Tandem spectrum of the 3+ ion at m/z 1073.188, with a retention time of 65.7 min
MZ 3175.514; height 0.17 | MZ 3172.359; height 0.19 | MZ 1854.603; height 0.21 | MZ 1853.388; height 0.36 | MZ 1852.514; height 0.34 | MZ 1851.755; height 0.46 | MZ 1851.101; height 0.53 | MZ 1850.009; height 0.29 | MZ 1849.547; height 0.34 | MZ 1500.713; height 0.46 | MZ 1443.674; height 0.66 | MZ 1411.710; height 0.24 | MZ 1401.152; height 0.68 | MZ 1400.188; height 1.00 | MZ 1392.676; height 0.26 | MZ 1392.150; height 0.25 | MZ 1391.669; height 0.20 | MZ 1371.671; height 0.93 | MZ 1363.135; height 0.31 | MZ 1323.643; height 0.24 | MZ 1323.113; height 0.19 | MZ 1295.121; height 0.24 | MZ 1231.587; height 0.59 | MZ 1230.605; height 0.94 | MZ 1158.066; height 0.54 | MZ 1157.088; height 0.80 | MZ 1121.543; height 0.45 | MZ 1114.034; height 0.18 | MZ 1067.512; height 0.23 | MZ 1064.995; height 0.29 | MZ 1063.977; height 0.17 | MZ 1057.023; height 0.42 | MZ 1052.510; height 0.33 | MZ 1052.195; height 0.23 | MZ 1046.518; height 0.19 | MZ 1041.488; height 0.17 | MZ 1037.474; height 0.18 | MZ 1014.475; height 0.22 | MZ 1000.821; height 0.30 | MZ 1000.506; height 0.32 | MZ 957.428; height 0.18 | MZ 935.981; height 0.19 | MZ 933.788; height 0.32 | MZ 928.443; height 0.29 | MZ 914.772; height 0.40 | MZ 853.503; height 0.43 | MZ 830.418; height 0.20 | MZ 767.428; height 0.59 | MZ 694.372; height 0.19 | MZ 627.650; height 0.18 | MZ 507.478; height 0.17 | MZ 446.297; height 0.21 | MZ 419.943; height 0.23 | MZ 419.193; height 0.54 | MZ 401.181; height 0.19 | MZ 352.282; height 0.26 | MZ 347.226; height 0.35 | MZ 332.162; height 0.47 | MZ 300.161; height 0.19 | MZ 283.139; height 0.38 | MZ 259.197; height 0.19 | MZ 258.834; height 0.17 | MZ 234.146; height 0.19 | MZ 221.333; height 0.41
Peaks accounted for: 234.146 = y2, 347.226 = y3, 446.297 = y4, 767.428 = y7, 1057.023 = y18^2, 1121.543 = y19^2, 1157.088 = y20^2, 1230.605 = y21^2, 1371.671 = y24^2, 1400.188 = y25^2, 1443.674 = y26^2, 332.162 = b3, 419.193 = b4, 1363.135 = y24-17^2, 1391.669 = y25-17^2, 401.181 = b4-18, 1041.488 = b11-64, 1067.512 = precursor-17^3, 283.139 = int(PGQ)
Putative peptide: AM[Oxidation]LSGPGQFAENETNEVNFREIPSHVLSK
Confidence: 0.90
Not ruled out: none close
Calculated monoisotopic mass: 3216.5510 Da
Matched intensity: 41%
Observed mass: 3216.542 Da
Order taken from the database: A1-L3, P6-Q8, N12-I22, P23-H25, S28-K29

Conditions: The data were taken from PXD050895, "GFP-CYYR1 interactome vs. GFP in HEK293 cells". Material from Homo sapiens was analysed. Sample details: strain: HEK293; material: cell lysate; extract: GFP-Trap affinity pull-down. Enzymatic digestion was performed using trypsin. Precursors were fragmented using HCD; instrument: Q Exactive HF-X.